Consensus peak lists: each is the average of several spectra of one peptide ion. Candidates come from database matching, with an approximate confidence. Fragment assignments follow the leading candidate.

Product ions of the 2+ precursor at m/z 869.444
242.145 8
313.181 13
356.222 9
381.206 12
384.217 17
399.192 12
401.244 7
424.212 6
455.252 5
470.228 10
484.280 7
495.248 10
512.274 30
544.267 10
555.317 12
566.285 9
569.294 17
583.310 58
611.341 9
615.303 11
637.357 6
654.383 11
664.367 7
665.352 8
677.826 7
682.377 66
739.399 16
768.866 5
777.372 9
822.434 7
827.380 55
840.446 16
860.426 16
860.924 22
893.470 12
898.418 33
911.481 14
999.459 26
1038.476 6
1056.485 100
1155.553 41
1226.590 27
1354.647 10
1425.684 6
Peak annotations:
ion	m/z
b_3	242.145
b_4	313.181
a_5	356.222
y_3	381.206
b_5	384.217
a_6	484.280
b_6-NH3	495.248
b_6	512.274
y_4	544.267
a_7	555.317
b_7-NH3	566.285
b_7	583.310
y_5	615.303
a_8	654.383
b_8-H2O	664.367
b_8-NH3	665.352
y_13++	677.826
b_8	682.377
b_9	739.399
y_16-NH3++	768.866
y_16++	777.372
b_10-H2O	822.434
y_7	827.380
b_10	840.446
precursor-H2O++	860.426
precursor-NH3++	860.924
b_11-H2O	893.470
y_8	898.418
b_11	911.481
y_9	999.459
y_10-H2O	1038.476
y_10	1056.485
y_11	1155.553
y_12	1226.590
y_13	1354.647
y_14	1425.684
Putative peptide: AIGAAQAVGTAPDAYYAK - 0.99
Modified residues: none; Calculated mass: 1736.8733 Da

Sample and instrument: In terms of species, the sample is from Zea mays. The method of fragmentation was CID.